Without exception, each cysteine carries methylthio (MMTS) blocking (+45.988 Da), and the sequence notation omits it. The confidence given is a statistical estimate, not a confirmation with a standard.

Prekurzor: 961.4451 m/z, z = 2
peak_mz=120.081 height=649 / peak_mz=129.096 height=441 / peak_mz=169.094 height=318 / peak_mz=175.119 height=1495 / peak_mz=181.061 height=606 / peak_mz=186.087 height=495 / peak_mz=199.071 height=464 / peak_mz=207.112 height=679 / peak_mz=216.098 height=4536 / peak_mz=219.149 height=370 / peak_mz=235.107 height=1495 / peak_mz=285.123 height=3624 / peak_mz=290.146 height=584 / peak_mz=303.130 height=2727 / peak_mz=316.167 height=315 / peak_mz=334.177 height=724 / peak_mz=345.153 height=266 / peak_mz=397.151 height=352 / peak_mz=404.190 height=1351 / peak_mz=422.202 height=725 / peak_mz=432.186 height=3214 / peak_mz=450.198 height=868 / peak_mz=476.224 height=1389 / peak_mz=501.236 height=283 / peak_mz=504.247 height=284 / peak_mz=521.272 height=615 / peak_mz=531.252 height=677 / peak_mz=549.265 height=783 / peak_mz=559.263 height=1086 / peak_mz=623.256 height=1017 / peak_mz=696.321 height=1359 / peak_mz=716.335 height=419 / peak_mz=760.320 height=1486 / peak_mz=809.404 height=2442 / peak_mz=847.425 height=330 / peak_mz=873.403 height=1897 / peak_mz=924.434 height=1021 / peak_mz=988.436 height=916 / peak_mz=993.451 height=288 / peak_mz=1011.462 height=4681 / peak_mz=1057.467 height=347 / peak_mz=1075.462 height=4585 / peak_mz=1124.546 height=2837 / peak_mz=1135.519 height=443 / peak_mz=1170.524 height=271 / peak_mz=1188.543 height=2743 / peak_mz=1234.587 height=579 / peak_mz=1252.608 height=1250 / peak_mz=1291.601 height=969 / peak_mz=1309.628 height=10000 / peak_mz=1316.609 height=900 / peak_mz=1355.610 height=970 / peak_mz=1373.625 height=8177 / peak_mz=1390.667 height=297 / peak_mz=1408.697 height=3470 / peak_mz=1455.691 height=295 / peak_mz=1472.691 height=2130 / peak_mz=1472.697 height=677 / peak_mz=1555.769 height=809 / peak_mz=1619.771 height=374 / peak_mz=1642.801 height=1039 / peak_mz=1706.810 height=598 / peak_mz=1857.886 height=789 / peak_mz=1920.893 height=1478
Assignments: {"imm(F)": 120.08, "y(1)": 175.12, "int GQ": 186.09, "b(2)-NH3": 199.07, "int SF-CO": 207.11, "b(2)": 216.10, "int SF": 235.11, "b(3)-H2O": 285.12, "y(2)": 290.15, "b(3)": 303.13, "int SFV-H2O": 316.17, "int SFV": 334.18, "a(4)": 422.20, "b(4)-H2O": 432.19, "b(4)": 450.20, "y(3)": 476.22, "a(5)": 521.27, "b(5)-H2O": 531.25, "b(5)": 549.27, "y(4)-CH4SO": 559.26, "y(4)": 623.26, "y(5)-CH4SO": 696.32, "b(7)-H2O": 716.34, "y(5)": 760.32, "y(6)-CH4SO": 809.40, "b(8)": 847.43, "y(6)": 873.40, "y(7)-CH4SO": 924.43, "y(7)": 988.44, "y(8)-CH4SO": 1011.46, "y(8)": 1075.46, "y(9)-CH4SO": 1124.55, "y(9)-H2O": 1170.52, "y(9)": 1188.54, "y(10)-CH4SO": 1252.61, "y(11)-CH4SO": 1309.63, "y(10)": 1316.61, "y(11)-H2O": 1355.61, "y(11)": 1373.63, "y(12)-CH4SO": 1408.70, "y(12)": 1472.70, "y(13)-CH4SO": 1555.77, "y(13)": 1619.77, "y(14)-CH4SO": 1642.80, "y(14)": 1706.81}
Call: SQSFVGQISDLHM[Oxidation]WDR - 99%
Modifications: oxidation on M13 | Formula: C83H124N24O27S | Precursor error: -1.7 ppm | Explained intensity: 87% | Cleavages seen: 14 of 15 | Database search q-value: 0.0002 | Neutral mass: 1920.876 Da

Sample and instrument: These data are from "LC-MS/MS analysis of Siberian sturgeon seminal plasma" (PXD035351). This one is from Acipenser baerii. The digesting enzyme was trypsin. Measured on Orbitrap Exploris 480.